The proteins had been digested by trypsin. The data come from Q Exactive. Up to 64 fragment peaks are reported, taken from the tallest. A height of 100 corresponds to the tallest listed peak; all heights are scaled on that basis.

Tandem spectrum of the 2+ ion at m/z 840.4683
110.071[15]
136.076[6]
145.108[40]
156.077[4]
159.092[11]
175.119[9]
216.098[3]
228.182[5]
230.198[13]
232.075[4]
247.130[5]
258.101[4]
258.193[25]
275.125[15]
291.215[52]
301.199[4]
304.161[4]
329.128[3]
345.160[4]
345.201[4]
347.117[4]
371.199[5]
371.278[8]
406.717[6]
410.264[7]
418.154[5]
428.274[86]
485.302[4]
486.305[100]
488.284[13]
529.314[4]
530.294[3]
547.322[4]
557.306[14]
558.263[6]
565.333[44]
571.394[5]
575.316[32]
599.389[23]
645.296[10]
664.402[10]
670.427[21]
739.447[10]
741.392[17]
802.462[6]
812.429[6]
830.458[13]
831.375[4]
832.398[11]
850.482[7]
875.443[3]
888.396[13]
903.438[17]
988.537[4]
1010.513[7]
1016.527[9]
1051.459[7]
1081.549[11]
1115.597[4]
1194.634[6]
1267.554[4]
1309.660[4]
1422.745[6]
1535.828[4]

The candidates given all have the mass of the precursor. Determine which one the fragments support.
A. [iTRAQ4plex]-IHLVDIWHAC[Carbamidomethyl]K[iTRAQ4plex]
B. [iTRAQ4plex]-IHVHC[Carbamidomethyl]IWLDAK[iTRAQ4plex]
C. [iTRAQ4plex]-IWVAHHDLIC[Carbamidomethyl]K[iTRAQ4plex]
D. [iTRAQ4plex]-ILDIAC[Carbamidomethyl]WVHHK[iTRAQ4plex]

D. For the b and y ions, the match counts are 3 for A, 3 for B, 3 for C and 18 for D.

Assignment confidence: confident
Identified fragments: H immonium 110.071, cleaved tag 145.108, W immonium 159.092, a1+ 230.198, int. AC[Carbamidomethyl] 232.075, int. HH-CO 247.130, b1+ 258.193, int. HH 275.125, y1+ 291.215, int. IAC[Carbamidomethyl] 345.160, int. C[Carbamidomethyl]W 347.117, b2+ 371.278, y2-H2O+ 410.264, int. AC[Carbamidomethyl]W 418.154, y2+ 428.274, b3+ 486.305, y3-H2O+ 547.322, y3+ 565.333, a4+ 571.394, b4+ 599.389, y4+ 664.402, b5+ 670.427, a6+ 802.462, b6+ 830.458, y5+ 850.482, a7+ 988.537, y6+ 1010.513, b7+ 1016.527, y7+ 1081.549, b8+ 1115.597, y8+ 1194.634, y9+ 1309.660, y10+ 1422.745